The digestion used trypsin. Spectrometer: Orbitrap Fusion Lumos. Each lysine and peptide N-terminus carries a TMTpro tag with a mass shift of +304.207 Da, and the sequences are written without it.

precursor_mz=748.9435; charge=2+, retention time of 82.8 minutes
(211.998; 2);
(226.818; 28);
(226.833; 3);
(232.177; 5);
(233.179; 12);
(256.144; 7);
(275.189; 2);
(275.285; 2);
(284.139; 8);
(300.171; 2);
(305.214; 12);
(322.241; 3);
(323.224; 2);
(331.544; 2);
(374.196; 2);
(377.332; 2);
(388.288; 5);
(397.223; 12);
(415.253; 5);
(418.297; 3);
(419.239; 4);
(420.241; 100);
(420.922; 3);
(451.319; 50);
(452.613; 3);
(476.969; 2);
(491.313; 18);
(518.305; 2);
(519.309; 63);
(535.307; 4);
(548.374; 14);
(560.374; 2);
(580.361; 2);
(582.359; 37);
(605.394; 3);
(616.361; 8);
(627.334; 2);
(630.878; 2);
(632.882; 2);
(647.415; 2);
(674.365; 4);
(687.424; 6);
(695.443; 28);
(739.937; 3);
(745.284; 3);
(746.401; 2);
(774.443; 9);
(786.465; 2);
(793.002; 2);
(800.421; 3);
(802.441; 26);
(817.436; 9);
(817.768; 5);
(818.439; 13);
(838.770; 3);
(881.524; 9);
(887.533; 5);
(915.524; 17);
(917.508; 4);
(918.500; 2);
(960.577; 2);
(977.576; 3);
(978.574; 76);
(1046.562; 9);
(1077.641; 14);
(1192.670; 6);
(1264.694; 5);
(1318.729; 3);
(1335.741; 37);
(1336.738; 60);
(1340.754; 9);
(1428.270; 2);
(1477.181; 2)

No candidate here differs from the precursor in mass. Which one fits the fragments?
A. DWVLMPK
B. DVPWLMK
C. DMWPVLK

Chosen: B (DVPWLMK). b and y ions matched in the spectrum: 5 for A, 12 for B and 4 for C.

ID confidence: 0.99
Fragment ions: 256.14 PW-CO internal | 284.14 PW internal | 300.17 WL internal | 305.21 cleaved tag | 397.22 PWL internal | 420.24 b1 | 451.32 y1 | 491.31 a2 | 519.31 b2 | 582.36 y2 | 616.36 b3 | 695.44 y3 | 739.94 precursor-H2O^2 | 774.44 a4 | 802.44 b4 | 881.52 y4 | 887.53 a5 | 915.52 b5 | 978.57 y5 | 1046.56 b6 | 1077.64 y6